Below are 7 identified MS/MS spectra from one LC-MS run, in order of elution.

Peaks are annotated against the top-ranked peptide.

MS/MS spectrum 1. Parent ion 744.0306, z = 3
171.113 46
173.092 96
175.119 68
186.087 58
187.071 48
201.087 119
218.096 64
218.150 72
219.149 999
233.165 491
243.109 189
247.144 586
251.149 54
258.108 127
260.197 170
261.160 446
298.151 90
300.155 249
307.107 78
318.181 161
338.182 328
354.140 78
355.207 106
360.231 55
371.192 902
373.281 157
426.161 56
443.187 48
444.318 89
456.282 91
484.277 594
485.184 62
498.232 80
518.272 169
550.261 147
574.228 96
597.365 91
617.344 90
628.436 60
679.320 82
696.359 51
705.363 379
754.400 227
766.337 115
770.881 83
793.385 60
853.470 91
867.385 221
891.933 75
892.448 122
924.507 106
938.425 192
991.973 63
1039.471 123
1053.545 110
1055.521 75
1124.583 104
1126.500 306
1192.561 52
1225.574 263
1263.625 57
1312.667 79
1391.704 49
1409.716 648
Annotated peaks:
mz,ion
218.150,y2 +AK
355.207,y3 +H
518.272,y4 +Y
617.344,y5 +V
754.400,y6 +H
853.470,y7 +V
924.507,y8 +A
1053.545,y9 +E
1124.583,y10 +A
1312.667,y12 +ST
1409.716,y13 +P
705.363,y13^2+
770.881,y14^2+ +M
891.933,y17^2+ +GAN
991.973,y19^2+ +AE
247.144,b2 +FV
318.181,b3 +A
338.182,y3-17
1391.704,y13-18
696.359,y13-18^2+
219.149,a2
171.113,internal VA
173.092,internal TA
186.087,internal AN
187.071,internal EG
201.087,internal AE
243.109,internal GAN
258.108,internal AEG
300.155,internal VAE
371.192,internal AEAV
Putative IDs:
1) FVAEGANMPSTAEAVHVYHAK with an M+1 precursor	99%
Chemical formula: C99H149N27O30S
Explained intensity: 57%
Order taken from the database: F1-V2, G5-N7, S10-T11, A20-K21

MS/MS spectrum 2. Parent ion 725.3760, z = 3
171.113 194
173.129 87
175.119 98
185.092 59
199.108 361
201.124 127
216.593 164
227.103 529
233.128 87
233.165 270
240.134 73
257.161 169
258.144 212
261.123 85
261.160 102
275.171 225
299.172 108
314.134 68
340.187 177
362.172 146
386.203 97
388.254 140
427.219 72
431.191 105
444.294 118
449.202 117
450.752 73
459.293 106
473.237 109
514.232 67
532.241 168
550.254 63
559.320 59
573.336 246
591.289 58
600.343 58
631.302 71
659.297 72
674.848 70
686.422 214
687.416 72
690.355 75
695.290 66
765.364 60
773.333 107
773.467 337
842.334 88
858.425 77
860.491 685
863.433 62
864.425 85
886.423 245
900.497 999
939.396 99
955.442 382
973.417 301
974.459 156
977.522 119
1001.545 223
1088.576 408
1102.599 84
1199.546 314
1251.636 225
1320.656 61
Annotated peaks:
mz,ion
275.171,y2 +QK
388.254,y3 +I
459.293,y4 +A
573.336,y5 +N
686.422,y6 +L
860.491,y8 +SS
1102.599,y10 +EL
600.343,y11^2+ +P
261.160,b2 +IF
659.297,b5 +C(cam)TH
773.333,b7 +GG
886.423,b8 +L
1199.546,b11 +SPE
257.161,y2-18
258.144,y2-17
955.442,b9-18
233.165,a2
631.302,a5
858.425,a8
299.172,internal LNA
314.134,internal SPE
340.187,internal PEL
386.203,internal SLNA
427.219,internal LSPE
Putative IDs:
1) IFC(cam)THGGLSPELSSLNAIQK with an M+2 precursor	99%
Chemical formula: C95H154N26O30S
Explained intensity: 40%
Order taken from the database: I1-F2, C3-H5, Q19-K20

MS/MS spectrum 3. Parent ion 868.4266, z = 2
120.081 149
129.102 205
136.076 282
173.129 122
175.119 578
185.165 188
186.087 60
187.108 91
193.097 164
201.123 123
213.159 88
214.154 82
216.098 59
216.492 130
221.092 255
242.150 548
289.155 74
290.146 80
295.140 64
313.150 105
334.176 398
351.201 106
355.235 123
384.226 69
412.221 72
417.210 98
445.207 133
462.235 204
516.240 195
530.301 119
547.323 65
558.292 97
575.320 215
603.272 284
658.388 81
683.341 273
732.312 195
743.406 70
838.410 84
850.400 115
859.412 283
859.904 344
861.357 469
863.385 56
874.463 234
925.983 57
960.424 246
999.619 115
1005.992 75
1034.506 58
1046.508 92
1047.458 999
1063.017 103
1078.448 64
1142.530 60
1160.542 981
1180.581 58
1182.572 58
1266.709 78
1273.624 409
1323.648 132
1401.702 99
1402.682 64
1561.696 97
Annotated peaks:
mz,ion
175.119,y1 +R
290.146,y2 +D
516.240,y4 +PE
603.272,y5 +S
732.312,y6 +E
861.357,y7 +E
960.424,y8 +V
1047.458,y9 +S
1160.542,y10 +I
1273.624,y11 +I
221.092,b2 +GY
334.176,b3 +L
462.235,b4 +Q
575.320,b5 +I
1142.530,y10-18
445.207,b4-17
558.292,b5-17
193.097,a2
547.323,a5
859.412,precursor-17^2+
173.129,internal IS-28
187.108,internal SV
201.123,internal IS
214.154,internal LQ-28
242.150,internal LQ
355.235,internal LQI
136.076,Y immonium
Putative IDs:
1) GYLQIISVEESPEDR with an M+1 precursor	90%
Chemical formula: C75H119N19O28
Explained intensity: 66%
Order taken from the database: G1-Y2, P12-E13

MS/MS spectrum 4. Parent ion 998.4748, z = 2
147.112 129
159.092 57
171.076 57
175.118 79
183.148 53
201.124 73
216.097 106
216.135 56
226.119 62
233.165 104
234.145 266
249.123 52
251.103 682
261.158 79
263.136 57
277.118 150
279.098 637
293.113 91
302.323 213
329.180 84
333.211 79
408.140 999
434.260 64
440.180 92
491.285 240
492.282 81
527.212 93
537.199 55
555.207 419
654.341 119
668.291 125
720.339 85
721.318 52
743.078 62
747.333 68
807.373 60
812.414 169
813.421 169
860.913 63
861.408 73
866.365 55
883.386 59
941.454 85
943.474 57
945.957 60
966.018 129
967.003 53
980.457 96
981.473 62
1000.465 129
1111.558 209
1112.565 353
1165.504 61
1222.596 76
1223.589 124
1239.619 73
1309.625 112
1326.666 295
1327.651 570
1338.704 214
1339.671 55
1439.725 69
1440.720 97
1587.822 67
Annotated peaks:
mz,ion
147.112,y1 +K
234.145,y2 +S
333.211,y3 +V
434.260,y4 +T
491.285,y5 +G
654.341,y6 +Y
812.414,y8 +GT
941.454,y9 +E
1111.558,y11 +IG
1239.619,y12 +Q
1326.666,y13 +S
1439.725,y14 +I
279.098,b2 +DY
408.140,b3 +E
555.207,b4 +F
668.291,b5 +I
883.386,b7 +SQ
216.135,y2-18
980.457,y10-18
1222.596,y12-17
1309.625,y13-17
537.199,b4-18
866.365,b7-17
1165.504,b10-17
251.103,a2
527.212,a4
201.124,internal IS
216.097,internal SQ
233.165,internal FI-28
249.123,internal EF-28
261.158,internal FI
277.118,internal EF
293.113,internal YE
329.180,internal ISQ
440.180,internal YEF
813.421,y8 iso1
1112.565,y11 iso1
1223.589,y12-17 iso1
1440.720,y14 iso1
Putative IDs:
1) DYEFISQIGEGTYGTVSK with an M+2 precursor	99%
Chemical formula: C89H132N20O32
Explained intensity: 73%
Order taken from the database: D1-Y2, I8-G9, G11-T12

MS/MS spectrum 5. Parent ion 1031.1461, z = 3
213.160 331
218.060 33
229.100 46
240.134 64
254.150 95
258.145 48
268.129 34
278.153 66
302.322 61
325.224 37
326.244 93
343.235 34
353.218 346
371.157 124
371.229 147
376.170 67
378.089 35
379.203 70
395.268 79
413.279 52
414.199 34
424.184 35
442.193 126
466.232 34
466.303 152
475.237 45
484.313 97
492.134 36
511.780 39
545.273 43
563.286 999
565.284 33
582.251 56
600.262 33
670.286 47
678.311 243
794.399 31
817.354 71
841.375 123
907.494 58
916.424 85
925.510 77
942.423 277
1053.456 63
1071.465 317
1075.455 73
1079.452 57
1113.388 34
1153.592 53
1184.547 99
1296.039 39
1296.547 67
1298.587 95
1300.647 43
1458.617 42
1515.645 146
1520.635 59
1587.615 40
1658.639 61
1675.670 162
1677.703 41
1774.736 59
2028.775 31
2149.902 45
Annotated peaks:
mz,ion
278.153,y2 +MK
379.203,y3 +T
466.232,y4 +S
563.286,y5 +P
678.311,y6 +D
841.375,y7 +Y
942.423,y8 +T
1071.465,y9 +E
1184.547,y10 +L
1298.587,y11 +N
1458.617,y12 +C(cam)
1515.645,y13 +G
1675.670,y14 +C(cam)
1774.736,y15 +V
213.160,b2 +VI
326.244,b3 +I
413.279,b4 +S
484.313,b5 +A
545.273,y5-18
1053.456,y9-18
1658.639,y14-17
395.268,b4-18
466.303,b5-18
907.494,b10-18
218.060,internal C(cam)G
371.157,internal PSAD
378.089,internal C(cam)GC(cam)
442.193,internal PSADA
492.134,internal C(cam)GC(cam)N
Putative IDs:
1) VIISAPSADAPM(ox)FVC(cam)GC(cam)NLETYDPSTMK with an M+1 precursor	90%
Chemical formula: C132H208N32O45S4
Explained intensity: 66%
Order taken from the database: V1-I2, P6-F13, M27-K28

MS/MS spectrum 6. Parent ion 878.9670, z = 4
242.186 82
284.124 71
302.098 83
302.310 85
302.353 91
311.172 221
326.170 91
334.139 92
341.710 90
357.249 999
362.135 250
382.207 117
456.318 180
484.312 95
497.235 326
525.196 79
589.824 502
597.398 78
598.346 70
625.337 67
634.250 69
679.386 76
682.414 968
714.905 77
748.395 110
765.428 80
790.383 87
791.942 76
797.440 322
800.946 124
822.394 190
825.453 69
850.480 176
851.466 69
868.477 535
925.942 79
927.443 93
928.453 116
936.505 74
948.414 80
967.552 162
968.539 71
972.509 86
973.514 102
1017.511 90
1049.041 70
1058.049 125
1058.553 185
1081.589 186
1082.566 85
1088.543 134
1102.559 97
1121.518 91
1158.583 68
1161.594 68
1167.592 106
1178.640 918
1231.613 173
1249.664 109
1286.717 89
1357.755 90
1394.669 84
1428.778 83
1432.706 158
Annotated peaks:
mz,ion
357.249,y3 +PLK
456.318,y4 +V
682.414,y6 +PE
341.710,y6^2+
797.440,y7 +D
868.477,y8 +A
967.552,y9 +V
1081.589,y10 +N
1178.640,y11 +P
589.824,y11^2+
1249.664,y12 +A
625.337,y12^2+
242.186,b2 +LK
484.312,b4 +EI
597.398,b5 +L
1286.717,b11
1357.755,b12 +A
679.386,b12^2+
714.905,b13^2+ +A
765.428,b14^2+ +T
800.946,b15^2+ +A
850.480,b16^2+ +V
936.505,b18^2+ +GD
1058.049,b21^2+ +EGG
791.942,b15-18^2+
1049.041,b21-18^2+
1158.583,b23-17^2+
284.124,internal ADP
302.098,internal GDE
311.172,internal PNV
326.170,internal PEV
334.139,internal EFG
382.207,internal APNV
497.235,internal PNVAD
1058.553,b21^2+ iso1
Putative IDs:
1) LKEILKDEFGLAATAVGDEGGFAPNVADPEVPLK with an M+2 precursor	98%
Chemical formula: C159H252N38O51
Explained intensity: 72%
Order taken from the database: L1-K2, E3-I4, K6-L11, G17-D18, E19-G21, P29-E30, P32-K34

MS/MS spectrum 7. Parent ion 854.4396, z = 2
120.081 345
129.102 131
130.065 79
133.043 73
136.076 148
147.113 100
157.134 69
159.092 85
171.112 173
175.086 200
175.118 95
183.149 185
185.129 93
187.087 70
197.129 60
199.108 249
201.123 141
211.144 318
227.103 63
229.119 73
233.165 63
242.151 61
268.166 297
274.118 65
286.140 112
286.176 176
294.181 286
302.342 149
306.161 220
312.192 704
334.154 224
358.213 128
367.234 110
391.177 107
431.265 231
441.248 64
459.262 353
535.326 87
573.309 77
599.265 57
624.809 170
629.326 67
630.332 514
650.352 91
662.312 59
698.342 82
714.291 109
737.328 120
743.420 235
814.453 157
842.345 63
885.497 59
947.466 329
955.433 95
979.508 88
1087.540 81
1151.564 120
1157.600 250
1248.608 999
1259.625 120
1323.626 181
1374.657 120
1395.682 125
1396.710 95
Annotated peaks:
mz,ion
147.113,y1 +K
294.181,y2 +F
535.326,y4 +QL
650.352,y5 +D
979.508,y8 +SEI
1151.564,y10 +GD
1248.608,y11 +P
624.809,y11^2+
1395.682,y12 +F
698.342,y12^2+
199.108,b2 +TP
312.192,b3 +L
459.262,b4 +F
129.102,y1-18
441.248,b4-18
171.112,a2
431.265,a4
358.213,internal PLF
599.265,internal PGDSEI
120.081,F immonium
Putative IDs:
1) TPLFPGDSEIDQLFK with an M+1 precursor	99%
Chemical formula: C79H119N17O25
Explained intensity: 43%
Order taken from the database: T1-P2, G6-D7, S8-I10, Q12-L13

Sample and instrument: In terms of species, the sample is from Giardia duodenalis assemblage B. The study tests how stable transfection with a plasmid expressing a foreign gene (E. coli glucuronidase A, GusA, with a puromycin resistance marker) changes the whole proteome of Giardia lamblia WBC6 trophozoites. Untransfected and GusA-transfected trophozoites were compared by label-free shotgun proteomics with three biological replicates each and three repeat injections. Trophozoite pellets lysed in 8 M urea, reduced, alkylated, acetone precipitated, trypsin digested; 500 ng injected in triplicate on EASY-nLC 1000 C18 60 min gradient, Q Exactive HF, top-15 data-dependent acquisition. Experimental condition: strain: WBC6; material: trophozoites; genotype: wild type (untransfected); medium: modified TYI-S-33. Proteolytic enzyme: trypsin. Instrument: Q Exactive HF (fragmentation by HCD).